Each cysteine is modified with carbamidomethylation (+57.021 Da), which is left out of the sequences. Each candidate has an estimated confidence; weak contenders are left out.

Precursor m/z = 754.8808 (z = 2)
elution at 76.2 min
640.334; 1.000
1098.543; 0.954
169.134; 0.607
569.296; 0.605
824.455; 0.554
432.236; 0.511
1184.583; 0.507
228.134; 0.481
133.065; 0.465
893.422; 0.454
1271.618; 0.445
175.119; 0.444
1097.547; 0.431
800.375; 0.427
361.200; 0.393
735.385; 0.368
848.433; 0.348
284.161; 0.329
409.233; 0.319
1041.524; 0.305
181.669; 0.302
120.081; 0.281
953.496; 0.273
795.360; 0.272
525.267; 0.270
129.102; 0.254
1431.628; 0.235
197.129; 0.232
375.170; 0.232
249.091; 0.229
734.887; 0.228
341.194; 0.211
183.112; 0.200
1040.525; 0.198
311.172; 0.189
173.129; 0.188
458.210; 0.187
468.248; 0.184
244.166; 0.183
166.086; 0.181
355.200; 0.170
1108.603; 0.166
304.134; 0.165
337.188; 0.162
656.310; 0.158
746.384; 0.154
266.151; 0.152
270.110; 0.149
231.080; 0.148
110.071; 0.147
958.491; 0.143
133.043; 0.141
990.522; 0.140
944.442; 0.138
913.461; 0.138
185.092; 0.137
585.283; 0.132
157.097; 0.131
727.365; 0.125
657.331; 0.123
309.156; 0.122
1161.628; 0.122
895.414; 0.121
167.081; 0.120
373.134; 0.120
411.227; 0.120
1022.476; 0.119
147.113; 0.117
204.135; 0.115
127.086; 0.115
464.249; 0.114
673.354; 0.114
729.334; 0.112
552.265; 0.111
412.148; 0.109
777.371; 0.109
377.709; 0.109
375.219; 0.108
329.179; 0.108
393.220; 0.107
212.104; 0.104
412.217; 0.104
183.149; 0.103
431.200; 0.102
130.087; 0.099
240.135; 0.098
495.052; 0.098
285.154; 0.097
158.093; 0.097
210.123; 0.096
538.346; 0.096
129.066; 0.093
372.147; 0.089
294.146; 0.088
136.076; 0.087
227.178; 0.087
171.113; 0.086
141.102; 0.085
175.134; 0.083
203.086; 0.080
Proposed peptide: [Gln->pyro-Glu]-QVTVGGAIACDIHGK
Reliability: confident
Modified residues: cyclisation to pyroglutamate on the N-terminus
Chemical formula: C64H105N19O21S
Calculated mass: 1507.7453 Da
Intensity explained: 23%
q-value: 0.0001
Source protein: Decaprenylphosphoryl-beta-D-ribose oxidase (dprE1, P9WJF1)
Location: 120-134
Species: Mycobacterium tuberculosis
Neutral mass: 1507.747 Da
Order taken from the database: Q1-V4, D11-I12
Peak identities: 110.071 = immonium H | 129.102 = y1-H2O | 130.087 = y1-NH3 | 133.043 = immonium C(cam) | 147.113 = y1 | 183.112 = a2 | 204.135 = y2 | 284.161 = a3 | 285.154 = internal-VGGA | 294.146 = b3-H2O | 341.194 = y3 | 393.220 = b4-H2O | 411.227 = b4 | 468.248 = b5 | 525.267 = b6 | 569.296 = y5 | 729.334 = y6 | 800.375 = y7 | 913.461 = y8 | 1041.524 = y10 | 1098.543 = y11
Likely interfering peptide: AGVM[Oxidation]TPVSACSSGSEAIAHAWR/3 at m/z 754.35, with 129.066 = b2 | 175.119 = y1 | 228.134 = b3 | 361.200 = y2 | 375.170 = b4 | 432.236 = y3 | 640.334 = y5 | 824.455 = y7 | 953.496 = y8 | 1040.525 = y9 | 1097.547 = y10 | 1184.583 = y11 | 1271.618 = y12

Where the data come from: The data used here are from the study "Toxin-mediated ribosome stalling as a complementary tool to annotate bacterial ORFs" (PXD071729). Species: Mycobacterium tuberculosis H37Rv. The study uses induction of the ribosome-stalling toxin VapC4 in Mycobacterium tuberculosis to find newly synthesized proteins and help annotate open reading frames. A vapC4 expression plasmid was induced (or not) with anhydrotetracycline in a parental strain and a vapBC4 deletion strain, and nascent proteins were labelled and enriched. Digested with trypsin. Data acquired on Orbitrap Eclipse.